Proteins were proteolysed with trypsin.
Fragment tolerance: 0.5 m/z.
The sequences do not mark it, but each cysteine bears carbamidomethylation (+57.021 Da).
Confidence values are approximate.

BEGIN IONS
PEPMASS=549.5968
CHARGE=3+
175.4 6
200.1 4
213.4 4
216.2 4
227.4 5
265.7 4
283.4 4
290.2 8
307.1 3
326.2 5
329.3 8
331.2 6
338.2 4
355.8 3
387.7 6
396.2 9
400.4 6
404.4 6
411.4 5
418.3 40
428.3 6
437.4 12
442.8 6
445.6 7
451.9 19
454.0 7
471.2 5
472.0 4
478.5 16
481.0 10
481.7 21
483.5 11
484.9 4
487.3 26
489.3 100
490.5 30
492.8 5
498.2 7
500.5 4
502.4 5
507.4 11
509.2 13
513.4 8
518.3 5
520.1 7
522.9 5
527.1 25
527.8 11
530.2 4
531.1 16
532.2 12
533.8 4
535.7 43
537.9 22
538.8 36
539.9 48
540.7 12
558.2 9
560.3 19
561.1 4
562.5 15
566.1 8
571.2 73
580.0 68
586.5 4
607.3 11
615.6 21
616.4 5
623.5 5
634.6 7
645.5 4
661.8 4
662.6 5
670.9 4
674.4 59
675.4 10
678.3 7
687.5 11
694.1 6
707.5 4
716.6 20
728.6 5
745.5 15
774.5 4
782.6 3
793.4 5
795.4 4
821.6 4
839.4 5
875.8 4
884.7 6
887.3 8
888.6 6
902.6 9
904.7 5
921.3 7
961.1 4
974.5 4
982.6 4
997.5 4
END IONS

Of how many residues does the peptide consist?
16 amino acid residues.

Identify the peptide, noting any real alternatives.
SKGGDIESQANAAQDR 99%

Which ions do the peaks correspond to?
216.2 → b(2)
290.2 → y(2)
387.7 → b(8)²⁺
418.3 → y(3)
437.4 → y(8)²⁺
451.9 → b(9)²⁺
478.5 → b(10)-H2O²⁺
481.0 → y(9)²⁺
487.3 → b(10)²⁺
489.3 → y(4)
490.5 → y(4) M+1
558.2 → b(6)
560.3 → y(5)
580.0 → b(12)²⁺
615.6 → b(13)²⁺
674.4 → y(6)
675.4 → y(6) M+1
716.6 → y(14)²⁺
745.5 → y(7)

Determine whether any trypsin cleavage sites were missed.
1 in total, after K2.

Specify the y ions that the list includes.
y2, y3, y4, y5, y6, y7, y8, y9 and y14.

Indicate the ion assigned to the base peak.
m/z 489.3: y(4), the last 4 residues (AQDR), charge 1+.

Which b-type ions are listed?
b2, b6, b8, b9, b10, b12 and b13.